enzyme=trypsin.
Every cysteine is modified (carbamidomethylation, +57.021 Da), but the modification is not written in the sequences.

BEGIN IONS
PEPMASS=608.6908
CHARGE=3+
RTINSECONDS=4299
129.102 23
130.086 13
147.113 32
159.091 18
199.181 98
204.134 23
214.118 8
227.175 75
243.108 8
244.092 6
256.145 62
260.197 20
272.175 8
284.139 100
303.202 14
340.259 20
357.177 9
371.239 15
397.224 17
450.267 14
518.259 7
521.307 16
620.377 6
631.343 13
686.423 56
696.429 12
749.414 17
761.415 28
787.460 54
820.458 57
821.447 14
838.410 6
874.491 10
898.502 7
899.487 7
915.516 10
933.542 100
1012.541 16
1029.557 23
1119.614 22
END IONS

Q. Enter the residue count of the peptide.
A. The peptide has 16 residues.

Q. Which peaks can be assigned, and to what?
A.
ion	m/z
y1	147.11
y2	260.20
y6	686.42
y7	787.46
y8	915.52
y9	1029.56
b2	227.18
b3	340.26
b6	696.43
y1-18	129.10
y1-17	130.09
y8-17	898.50
y9-17	1012.54
a2	199.18
int(NV)	214.12
int(NQ)	243.11
int(EN)	244.09
int(LEN)	357.18

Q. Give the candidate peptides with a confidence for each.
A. ILLLENVNQTGQQILK, 99%

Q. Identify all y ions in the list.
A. y1, y2, y6, y7, y8 and y9.

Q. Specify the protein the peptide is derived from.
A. 2-oxoglutarate reductase (SMACR_04507, A0A8S8ZX46), residues 59 to 74.